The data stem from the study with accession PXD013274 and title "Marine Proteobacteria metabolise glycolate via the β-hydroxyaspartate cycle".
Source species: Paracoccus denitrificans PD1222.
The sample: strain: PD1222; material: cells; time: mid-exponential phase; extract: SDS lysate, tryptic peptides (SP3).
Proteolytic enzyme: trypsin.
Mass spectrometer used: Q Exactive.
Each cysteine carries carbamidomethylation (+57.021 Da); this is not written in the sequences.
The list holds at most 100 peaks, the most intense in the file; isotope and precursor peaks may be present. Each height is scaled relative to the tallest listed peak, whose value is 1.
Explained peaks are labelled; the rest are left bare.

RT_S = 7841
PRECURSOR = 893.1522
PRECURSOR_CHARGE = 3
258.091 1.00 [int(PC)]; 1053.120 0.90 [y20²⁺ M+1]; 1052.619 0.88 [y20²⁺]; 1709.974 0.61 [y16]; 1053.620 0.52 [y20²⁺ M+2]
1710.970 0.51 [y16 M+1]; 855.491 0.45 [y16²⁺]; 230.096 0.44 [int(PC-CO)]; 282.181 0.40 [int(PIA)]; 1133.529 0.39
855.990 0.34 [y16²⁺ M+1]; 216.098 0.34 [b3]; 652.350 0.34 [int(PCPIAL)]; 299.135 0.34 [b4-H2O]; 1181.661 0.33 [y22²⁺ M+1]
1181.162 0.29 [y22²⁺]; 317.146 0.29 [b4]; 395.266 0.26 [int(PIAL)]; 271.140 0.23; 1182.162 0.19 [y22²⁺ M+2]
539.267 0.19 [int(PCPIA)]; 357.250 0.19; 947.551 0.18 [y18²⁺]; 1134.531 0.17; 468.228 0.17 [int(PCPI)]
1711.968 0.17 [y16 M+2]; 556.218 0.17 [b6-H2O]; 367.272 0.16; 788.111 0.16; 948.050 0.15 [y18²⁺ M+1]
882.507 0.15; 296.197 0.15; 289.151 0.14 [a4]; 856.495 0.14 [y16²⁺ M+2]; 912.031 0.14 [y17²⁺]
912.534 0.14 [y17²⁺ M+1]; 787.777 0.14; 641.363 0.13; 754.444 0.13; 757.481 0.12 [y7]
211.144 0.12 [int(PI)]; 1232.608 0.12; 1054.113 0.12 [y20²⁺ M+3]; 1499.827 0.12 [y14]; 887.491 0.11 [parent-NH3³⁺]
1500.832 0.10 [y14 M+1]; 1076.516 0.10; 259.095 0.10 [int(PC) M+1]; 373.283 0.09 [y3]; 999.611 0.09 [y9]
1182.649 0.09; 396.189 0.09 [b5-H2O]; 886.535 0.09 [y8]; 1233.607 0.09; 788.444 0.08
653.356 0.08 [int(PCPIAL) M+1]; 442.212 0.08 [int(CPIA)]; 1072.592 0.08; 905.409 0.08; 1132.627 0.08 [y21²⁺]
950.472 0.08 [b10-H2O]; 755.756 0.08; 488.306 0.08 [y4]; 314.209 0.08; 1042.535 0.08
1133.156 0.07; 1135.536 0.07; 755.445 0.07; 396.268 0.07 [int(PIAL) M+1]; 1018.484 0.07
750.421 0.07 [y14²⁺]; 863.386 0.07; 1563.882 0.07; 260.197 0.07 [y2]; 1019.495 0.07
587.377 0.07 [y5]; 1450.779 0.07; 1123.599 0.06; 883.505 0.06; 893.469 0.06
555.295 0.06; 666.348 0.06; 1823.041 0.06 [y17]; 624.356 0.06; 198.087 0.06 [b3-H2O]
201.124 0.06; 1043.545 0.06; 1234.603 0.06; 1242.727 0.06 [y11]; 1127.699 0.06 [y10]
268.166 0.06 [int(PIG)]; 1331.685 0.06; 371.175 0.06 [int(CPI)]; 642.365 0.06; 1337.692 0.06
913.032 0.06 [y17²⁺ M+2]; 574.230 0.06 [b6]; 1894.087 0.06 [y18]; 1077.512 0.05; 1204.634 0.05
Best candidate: TGGTPCPIALPIGAEDKLEGIVDLIK
Match confidence: firm, 99%
Modifications: only the fixed ones; Chemical formula: C119H201N29O38S; Matched intensity: 74%; Cleavages seen: 17 of 25; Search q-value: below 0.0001; Species: Paracoccus denitrificans; Order not fixed by the main ion series: T1-G3, P7-I8, P11-I12, G13-E15, G20-I21, I25-K26